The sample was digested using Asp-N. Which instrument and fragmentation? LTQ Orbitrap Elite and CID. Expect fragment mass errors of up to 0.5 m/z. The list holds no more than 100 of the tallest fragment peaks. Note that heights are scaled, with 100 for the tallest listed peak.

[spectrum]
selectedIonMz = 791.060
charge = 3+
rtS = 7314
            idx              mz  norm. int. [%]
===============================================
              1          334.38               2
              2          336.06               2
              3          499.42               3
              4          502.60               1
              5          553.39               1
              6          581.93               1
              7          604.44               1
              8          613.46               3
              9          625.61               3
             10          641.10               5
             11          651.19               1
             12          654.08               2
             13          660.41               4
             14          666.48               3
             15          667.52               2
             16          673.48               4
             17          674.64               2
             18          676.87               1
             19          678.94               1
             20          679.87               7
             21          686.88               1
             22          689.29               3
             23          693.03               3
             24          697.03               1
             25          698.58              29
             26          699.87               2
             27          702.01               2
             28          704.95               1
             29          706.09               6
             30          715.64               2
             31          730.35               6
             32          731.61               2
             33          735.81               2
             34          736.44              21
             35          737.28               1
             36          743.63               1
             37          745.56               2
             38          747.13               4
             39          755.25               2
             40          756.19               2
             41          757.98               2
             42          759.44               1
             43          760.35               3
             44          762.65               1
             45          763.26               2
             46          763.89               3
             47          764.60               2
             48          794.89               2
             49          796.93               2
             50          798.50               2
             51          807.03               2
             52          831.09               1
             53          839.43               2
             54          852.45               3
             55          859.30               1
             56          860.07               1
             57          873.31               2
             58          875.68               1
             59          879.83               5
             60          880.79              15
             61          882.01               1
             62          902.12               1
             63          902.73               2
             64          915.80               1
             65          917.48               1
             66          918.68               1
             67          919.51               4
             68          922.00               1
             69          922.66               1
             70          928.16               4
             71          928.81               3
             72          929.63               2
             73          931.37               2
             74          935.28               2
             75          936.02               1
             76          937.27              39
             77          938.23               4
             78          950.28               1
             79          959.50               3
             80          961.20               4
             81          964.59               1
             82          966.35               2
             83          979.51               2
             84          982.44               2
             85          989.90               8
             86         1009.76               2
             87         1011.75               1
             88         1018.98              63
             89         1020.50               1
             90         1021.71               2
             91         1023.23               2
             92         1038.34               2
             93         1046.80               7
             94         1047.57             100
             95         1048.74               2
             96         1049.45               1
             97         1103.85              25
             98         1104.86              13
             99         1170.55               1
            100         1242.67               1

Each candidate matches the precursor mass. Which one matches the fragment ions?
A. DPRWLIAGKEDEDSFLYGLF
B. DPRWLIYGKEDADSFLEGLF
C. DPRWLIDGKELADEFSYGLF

Answer: A

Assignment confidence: very high
Marked peaks:
| m/z | ion |
|---|---|
| 1018.98 | b17++ |
| 937.27 | b16++ |
| 698.58 | b18+++ |
| 1103.85 | b19++ |
| 736.44 | b19+++ |
| 880.79 | b15++ |
| 706.09 | b12++ |
| 499.42 | y4+ |
| 760.35 | y13++ |
| 807.03 | b14++ |
| 336.06 | y3+ |